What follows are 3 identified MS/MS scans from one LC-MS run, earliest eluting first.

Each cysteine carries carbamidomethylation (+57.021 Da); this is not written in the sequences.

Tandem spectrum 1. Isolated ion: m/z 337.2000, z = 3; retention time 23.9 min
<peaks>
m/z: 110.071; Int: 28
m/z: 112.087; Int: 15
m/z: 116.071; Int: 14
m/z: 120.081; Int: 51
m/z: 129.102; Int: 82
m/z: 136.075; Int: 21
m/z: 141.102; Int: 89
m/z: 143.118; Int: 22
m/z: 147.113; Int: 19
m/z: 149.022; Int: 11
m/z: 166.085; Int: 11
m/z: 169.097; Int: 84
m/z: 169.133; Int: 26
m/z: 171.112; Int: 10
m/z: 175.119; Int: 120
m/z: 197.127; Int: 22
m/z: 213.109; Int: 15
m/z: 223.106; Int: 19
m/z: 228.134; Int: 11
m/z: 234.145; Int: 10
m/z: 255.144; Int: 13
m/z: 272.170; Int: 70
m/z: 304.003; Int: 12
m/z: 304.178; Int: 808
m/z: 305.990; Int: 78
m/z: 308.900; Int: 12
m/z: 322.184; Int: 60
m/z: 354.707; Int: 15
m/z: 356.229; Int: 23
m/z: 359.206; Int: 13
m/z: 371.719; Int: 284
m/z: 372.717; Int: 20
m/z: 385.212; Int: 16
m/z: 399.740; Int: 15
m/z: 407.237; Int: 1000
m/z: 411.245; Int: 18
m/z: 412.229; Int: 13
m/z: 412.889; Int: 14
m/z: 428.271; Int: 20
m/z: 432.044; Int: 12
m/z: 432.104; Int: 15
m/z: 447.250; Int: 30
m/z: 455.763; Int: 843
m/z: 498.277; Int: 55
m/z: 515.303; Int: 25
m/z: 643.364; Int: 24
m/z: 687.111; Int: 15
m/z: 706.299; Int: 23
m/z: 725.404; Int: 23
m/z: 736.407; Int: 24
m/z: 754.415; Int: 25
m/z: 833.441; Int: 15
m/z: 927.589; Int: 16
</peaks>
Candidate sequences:
  VPAVQSPRR - very high
Formula: C43H76N16O12; Monoisotopic mass: 1008.5829 Da; Explained intensity: 83%; Cleavages seen: 7 of 8; From protein: Sororin (CDCA5, Q96FF9); Precursor neutral mass: 1008.578 Da
Peak annotations: 112.087 [imm(R-NH3)] | 141.102 [PA-CO internal] | 143.118 [AV-CO internal] | 169.097 [PA internal] | 169.133 [a2+] | 171.112 [AV internal] | 175.119 [y1+] | 197.127 [b2+] | 228.134 [VQ internal] | 304.178 [y8+++] | 322.184 [y5++] | 371.719 [y6++] | 407.237 [y7++] | 411.245 [y3-NH3+] | 428.271 [y3+] | 447.250 [y8-NH3++] | 455.763 [y8++] | 498.277 [y4-NH3+] | 515.303 [y4+] | 643.364 [y5+] | 725.404 [y6-NH3+]

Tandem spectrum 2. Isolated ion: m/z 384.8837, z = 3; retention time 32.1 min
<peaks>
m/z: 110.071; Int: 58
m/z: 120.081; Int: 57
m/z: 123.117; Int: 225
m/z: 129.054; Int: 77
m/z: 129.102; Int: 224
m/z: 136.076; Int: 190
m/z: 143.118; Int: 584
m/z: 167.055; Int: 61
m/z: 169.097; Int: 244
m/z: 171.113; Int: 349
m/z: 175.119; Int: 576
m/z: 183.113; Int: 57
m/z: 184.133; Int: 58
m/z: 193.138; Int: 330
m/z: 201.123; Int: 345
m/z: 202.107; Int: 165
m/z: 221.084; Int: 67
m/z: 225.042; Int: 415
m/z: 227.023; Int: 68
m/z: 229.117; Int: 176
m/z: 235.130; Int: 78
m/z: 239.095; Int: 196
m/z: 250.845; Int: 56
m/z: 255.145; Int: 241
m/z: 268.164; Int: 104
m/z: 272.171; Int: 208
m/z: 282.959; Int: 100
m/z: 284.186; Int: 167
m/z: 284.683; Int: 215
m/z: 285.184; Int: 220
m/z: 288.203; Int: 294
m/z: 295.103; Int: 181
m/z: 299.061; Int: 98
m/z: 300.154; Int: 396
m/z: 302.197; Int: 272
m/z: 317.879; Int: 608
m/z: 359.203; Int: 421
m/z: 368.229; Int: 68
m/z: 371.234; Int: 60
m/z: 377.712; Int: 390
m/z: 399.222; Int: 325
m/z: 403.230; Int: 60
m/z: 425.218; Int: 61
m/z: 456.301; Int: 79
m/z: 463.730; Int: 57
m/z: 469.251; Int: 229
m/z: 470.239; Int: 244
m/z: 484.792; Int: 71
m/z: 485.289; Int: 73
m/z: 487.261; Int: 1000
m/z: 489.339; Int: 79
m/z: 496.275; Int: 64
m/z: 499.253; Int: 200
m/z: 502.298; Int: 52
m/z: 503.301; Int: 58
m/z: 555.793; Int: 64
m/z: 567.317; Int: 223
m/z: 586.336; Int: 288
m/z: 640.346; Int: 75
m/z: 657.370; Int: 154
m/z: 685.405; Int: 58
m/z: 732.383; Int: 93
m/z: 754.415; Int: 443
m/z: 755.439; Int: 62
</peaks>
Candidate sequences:
  AVEVPAVQSPR - very high
Formula: C50H85N15O16; Monoisotopic mass: 1151.6299 Da; Explained intensity: 56%; Cleavages seen: 9 of 10; From protein: Sororin (CDCA5, Q96FF9); Precursor neutral mass: 1151.629 Da
Peak annotations: 143.118 [a2+] | 169.097 [PA internal] | 171.113 [b2+] | 175.119 [y1+] | 201.123 [VE-CO internal] | 229.117 [VE internal] | 235.130 [y4-H2O++] | 255.145 [y2-NH3+] | 268.164 [VPA internal] | 272.171 [y2+] | 300.154 [b3+] | 359.203 [y3+] | 377.712 [y7++] | 399.222 [b4+] | 469.251 [y4-H2O+] | 470.239 [y4-NH3+] | 487.261 [y4+] | 496.275 [b5+] | 567.317 [b6+] | 586.336 [y5+] | 640.346 [y6-NH3+] | 657.370 [y6+] | 754.415 [y7+]

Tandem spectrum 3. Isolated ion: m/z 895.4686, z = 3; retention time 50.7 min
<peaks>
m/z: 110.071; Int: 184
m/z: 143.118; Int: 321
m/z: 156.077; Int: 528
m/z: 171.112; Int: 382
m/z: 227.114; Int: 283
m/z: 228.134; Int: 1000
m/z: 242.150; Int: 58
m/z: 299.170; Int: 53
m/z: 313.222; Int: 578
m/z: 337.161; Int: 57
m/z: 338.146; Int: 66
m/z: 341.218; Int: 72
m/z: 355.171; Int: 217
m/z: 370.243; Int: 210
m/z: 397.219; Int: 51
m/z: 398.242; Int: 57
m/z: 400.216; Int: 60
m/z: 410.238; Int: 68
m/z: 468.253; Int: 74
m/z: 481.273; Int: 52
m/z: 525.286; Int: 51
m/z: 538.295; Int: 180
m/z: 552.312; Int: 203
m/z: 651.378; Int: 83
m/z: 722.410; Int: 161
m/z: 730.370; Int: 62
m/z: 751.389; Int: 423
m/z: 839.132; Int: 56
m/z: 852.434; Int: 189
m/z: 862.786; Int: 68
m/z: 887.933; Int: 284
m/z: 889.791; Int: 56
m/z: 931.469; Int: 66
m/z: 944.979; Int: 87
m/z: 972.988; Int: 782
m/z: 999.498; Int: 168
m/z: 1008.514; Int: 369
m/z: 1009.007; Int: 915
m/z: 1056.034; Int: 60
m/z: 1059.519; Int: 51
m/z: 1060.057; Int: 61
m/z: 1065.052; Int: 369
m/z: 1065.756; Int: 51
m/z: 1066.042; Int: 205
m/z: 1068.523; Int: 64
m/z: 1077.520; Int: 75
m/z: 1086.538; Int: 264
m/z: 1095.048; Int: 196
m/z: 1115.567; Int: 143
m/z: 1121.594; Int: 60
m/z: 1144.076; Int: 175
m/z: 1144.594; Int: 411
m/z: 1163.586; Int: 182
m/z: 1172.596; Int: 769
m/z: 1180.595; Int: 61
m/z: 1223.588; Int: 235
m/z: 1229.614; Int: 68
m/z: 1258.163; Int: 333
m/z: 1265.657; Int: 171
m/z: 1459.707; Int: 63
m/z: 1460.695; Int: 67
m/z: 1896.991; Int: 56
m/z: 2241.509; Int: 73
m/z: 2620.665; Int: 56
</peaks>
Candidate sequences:
  VAGLGGTLAGLSVEHVHSFTPWIQAH - very high
Formula: C123H186N34O34; Monoisotopic mass: 2683.3871 Da; Explained intensity: 72%; Cleavages seen: 19 of 25; From protein: Bcl-2-like protein 12 (BCL2L12, Q9HB09); Precursor neutral mass: 2683.384 Da
Peak annotations: 110.071 [imm(H)] | 143.118 [a2+] | 156.077 [y1+] | 171.112 [b2+] | 227.114 [y2+] | 228.134 [b3+] | 242.150 [IQ internal] | 299.170 [AGLG internal] | 313.222 [a4+] | 337.161 [y3-H2O+] | 338.146 [y3-NH3+] | 341.218 [b4+] | 355.171 [y3+] | 370.243 [a5+] | 398.242 [b5+] | 468.253 [y4+] | 538.295 [b7-H2O+] | 651.378 [b8-H2O+] | 722.410 [b9-H2O+] | 730.370 [y12++] | 751.389 [y6+] | 852.434 [y7+] | 887.933 [y15++] | 889.791 [precursor-NH3+++] | 972.988 [y17++] | 999.498 [y8+] | 1008.514 [y18++] | 1056.034 [y19-H2O++] | 1065.052 [y19++] | 1068.523 [y9-H2O+] | 1086.538 [y9+] | 1115.567 [y20++] | 1144.076 [y21++] | 1163.586 [y22-H2O++] | 1172.596 [y22++] | 1223.588 [y10+] | 1459.707 [y12+]

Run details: Sample species: Homo sapiens. The spectra were recorded with HCD fragmentation.